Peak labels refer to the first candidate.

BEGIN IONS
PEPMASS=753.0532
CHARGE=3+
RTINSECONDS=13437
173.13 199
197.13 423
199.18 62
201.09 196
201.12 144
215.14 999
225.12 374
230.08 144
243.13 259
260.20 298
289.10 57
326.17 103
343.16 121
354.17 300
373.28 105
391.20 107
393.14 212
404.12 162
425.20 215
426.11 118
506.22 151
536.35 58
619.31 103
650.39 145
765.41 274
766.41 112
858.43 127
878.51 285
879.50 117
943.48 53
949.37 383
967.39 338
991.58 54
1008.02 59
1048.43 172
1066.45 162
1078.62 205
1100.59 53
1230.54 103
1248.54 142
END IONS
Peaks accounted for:
m/z 173.13: int(LS-CO)
m/z 201.09: int(EA)
m/z 201.12: int(LS)
m/z 215.14: a2
m/z 225.12: b2-H2O
m/z 230.08: int(DN)
m/z 243.13: b2
m/z 260.20: y2
m/z 289.10: int(C[Carbamidomethyl]Q)
m/z 343.16: int(LDN)
m/z 354.17: b3-H2O
m/z 373.28: y3
m/z 391.20: int(NYL)
m/z 393.14: int(DNY)
m/z 425.20: b4-H2O
m/z 426.11: int(C[Carbamidomethyl]QD[Cation:Na])
m/z 506.22: int(LDNY)
m/z 536.35: y4
m/z 650.39: y5
m/z 765.41: y6
m/z 858.43: y14(2+)
m/z 878.51: y7
m/z 943.48: y16(2+)
m/z 949.37: b8-H2O
m/z 967.39: b8
m/z 991.58: y8
m/z 1008.02: y17(2+)
m/z 1048.43: b9-H2O
m/z 1066.45: b9
m/z 1078.62: y9
m/z 1248.54: b11-H2O
Leading candidate: ELEAVC[Carbamidomethyl]QDVLSLLDNYLIK plus a sodium ion in place of a proton (+21.982 Da), site not determined
Posterior probability: 90%
Measured neutral mass: 2256.138 Da

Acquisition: Sample organism: Felis catus. The sample: material: brain tissue; health: healthy. The digest was prepared with trypsin. These are HCD spectra acquired on Q Exactive HF.